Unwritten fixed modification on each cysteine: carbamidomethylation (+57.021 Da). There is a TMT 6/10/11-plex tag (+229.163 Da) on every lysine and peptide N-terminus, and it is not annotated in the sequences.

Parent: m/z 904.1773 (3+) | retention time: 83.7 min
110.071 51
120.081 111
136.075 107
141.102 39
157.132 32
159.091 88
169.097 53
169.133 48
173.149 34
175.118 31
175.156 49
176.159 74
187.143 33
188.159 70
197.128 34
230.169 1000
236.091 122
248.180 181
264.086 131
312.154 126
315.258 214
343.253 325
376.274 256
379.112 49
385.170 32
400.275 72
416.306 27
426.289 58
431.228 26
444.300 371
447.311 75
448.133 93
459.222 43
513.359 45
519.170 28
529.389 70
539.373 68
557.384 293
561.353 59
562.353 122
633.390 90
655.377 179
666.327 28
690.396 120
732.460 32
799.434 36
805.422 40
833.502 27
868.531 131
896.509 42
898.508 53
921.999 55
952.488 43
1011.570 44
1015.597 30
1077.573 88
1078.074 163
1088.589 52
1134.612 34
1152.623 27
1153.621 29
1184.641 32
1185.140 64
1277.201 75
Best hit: ITLPVDFVTADKFDENAK (99%)
Modifications: only the fixed ones
Elemental formula: C116[13C]12H203N24[15N]3O36
Error: -3.6 ppm
Measured neutral mass: 2709.510 Da
Residues the ladder does not order: P4-D6, V8-D11
What each peak is:
- 376.274: y1
- 447.311: y2
- 561.353: y3
- 690.396: y4
- 805.422: y5
- 952.488: y6
- 655.377: y7 2+
- 921.999: y12 2+
- 1077.573: y15 2+
- 1184.641: y17 2+
- 343.253: b1
- 444.300: b2
- 557.384: b3
- 868.531: b6
- 1015.597: b7
- 426.289: b2-H2O
- 539.373: b3-H2O
- 315.258: a1
- 416.306: a2
- 529.389: a3
- 898.508: precursor-NH3 3+
- 169.133: int(PV-CO)
- 197.128: int(PV)
- 312.154: int(PVD)
- 459.222: int(PVDF)
- 120.081: immonium F
- 230.169: cleaved tag
- 1078.074: y15 2+ M+1
- 1185.140: y17 2+ M+1

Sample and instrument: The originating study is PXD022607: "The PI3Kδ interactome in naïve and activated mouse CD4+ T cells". Sample origin: Mus musculus. Proteolysis: trypsin. Which instrument and fragmentation? Q Exactive Plus and HCD.